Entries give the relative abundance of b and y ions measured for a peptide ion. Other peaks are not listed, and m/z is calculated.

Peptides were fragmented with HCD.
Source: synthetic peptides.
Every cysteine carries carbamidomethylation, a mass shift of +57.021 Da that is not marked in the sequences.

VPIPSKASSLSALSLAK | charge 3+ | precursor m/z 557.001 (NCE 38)
147.113 38.8% = y1
197.128 100.0% = b2
218.150 57.4% = y2
310.213 11.9% = b3
331.234 25.1% = y3
418.266 52.5% = y4
531.350 32.6% = y5
588.353 43.0% = y12²⁺
602.387 28.7% = y6
626.369 2.8% = b13²⁺
631.869 26.9% = y13²⁺
680.396 93.1% = y14²⁺
689.419 72.8% = y7
693.429 1.5% = b7
736.938 8.1% = y15²⁺
780.461 1.4% = b8
785.464 2.8% = y16²⁺
802.503 25.6% = y8
867.493 1.4% = b9
889.535 29.2% = y9
976.567 70.7% = y10
1047.604 78.4% = y11
1175.699 10.6% = y12
1262.731 13.4% = y13
1359.784 8.2% = y14

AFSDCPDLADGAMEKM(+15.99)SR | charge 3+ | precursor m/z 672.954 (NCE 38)
175.119 100.0% = y1
219.113 84.1% = b2
262.151 28.1% = y2
306.145 14.7% = b3
409.186 13.3% = y3
421.172 9.1% = b4
463.215 28.4% = y8²⁺
537.281 39.6% = y4
556.247 13.1% = y10²⁺
612.789 32.1% = y11²⁺
666.324 49.1% = y5
670.303 16.1% = y12²⁺
718.829 63.7% = y13²⁺
797.364 45.6% = y6
868.402 13.0% = y7
925.423 67.3% = y8
1040.450 70.1% = y9
1111.487 45.7% = y10
1224.571 12.9% = y11
1339.598 13.0% = y12

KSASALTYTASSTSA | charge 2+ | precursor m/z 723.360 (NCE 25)
177.087 100.0% = y2
216.134 5.2% = b2
278.135 47.5% = y3
287.171 5.0% = b3
365.167 17.0% = y4
374.203 6.5% = b4
445.241 16.9% = b5
452.199 24.2% = y5
462.245 15.8% = b9²⁺
497.764 31.2% = b10²⁺
523.236 20.8% = y6
541.280 46.0% = b11²⁺
558.325 64.1% = b6
624.284 30.5% = y7
635.320 5.0% = b13²⁺
659.372 49.3% = b7
678.836 10.0% = b14²⁺
787.347 19.3% = y8
822.436 57.9% = b8
888.395 15.2% = y9
923.483 41.3% = b9
994.520 70.2% = b10
1001.479 3.5% = y10
1081.552 58.4% = b11
1168.584 41.7% = b12
1269.632 27.1% = b13

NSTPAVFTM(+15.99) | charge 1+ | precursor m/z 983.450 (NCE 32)
166.053 61.2% = y1
202.082 30.6% = b2
267.101 100.0% = y2
303.130 22.0% = b3
400.183 3.5% = b4
414.169 69.2% = y3
471.220 20.5% = b5
513.238 16.3% = y4
570.288 12.4% = b6
584.275 2.3% = y5
681.328 88.7% = y6
717.357 5.4% = b7
782.375 7.3% = y7
818.404 3.6% = b8

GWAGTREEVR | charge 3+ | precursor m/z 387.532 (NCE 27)
175.119 3.4% = y1
244.108 12.3% = b2
274.187 9.9% = y2
315.145 0.5% = b3
344.690 0.2% = y5²⁺
395.214 0.9% = y6²⁺
403.230 0.7% = y3
423.725 18.0% = y7²⁺
459.244 100.0% = y8²⁺
532.273 1.5% = y4
552.283 0.5% = y9²⁺

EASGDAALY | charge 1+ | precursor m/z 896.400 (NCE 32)
182.081 10.1% = y1
201.087 48.0% = b2
288.119 9.2% = b3
295.165 27.1% = y2
345.140 7.2% = b4
437.239 1.5% = y4
460.167 43.2% = b5
531.205 92.8% = b6
602.242 100.0% = b7
715.326 15.5% = b8

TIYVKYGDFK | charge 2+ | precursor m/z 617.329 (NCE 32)
147.113 26.3% = y1
215.139 79.6% = b2
294.181 100.0% = y2
378.202 46.8% = b3
379.198 12.1% = y6²⁺
409.208 4.3% = y3
428.732 3.6% = y7²⁺
466.230 18.4% = y4
477.271 7.3% = b4
510.263 43.6% = y8²⁺
566.805 6.5% = y9²⁺
605.366 1.4% = b5
629.293 51.9% = y5
757.388 55.4% = y6
768.429 4.4% = b6
825.451 0.9% = b7
856.456 35.3% = y7
940.477 10.4% = b8
1019.520 80.2% = y8
1087.546 0.6% = b9
1132.604 1.2% = y9

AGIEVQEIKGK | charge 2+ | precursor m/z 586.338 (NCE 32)
129.066 7.1% = b2
147.113 16.6% = y1
204.134 50.0% = y2
242.150 46.7% = b3
332.229 57.6% = y3
351.711 1.4% = y6²⁺
371.193 55.4% = b4
401.245 6.6% = y7²⁺
445.313 34.0% = y4
465.766 23.8% = y8²⁺
470.261 20.0% = b5
522.308 25.0% = y9²⁺
550.819 26.1% = y10²⁺
574.356 33.7% = y5
702.414 69.5% = y6
727.362 10.3% = b7
801.483 100.0% = y7
840.446 2.1% = b8
930.525 98.9% = y8
1043.609 5.4% = y9
1100.631 3.7% = y10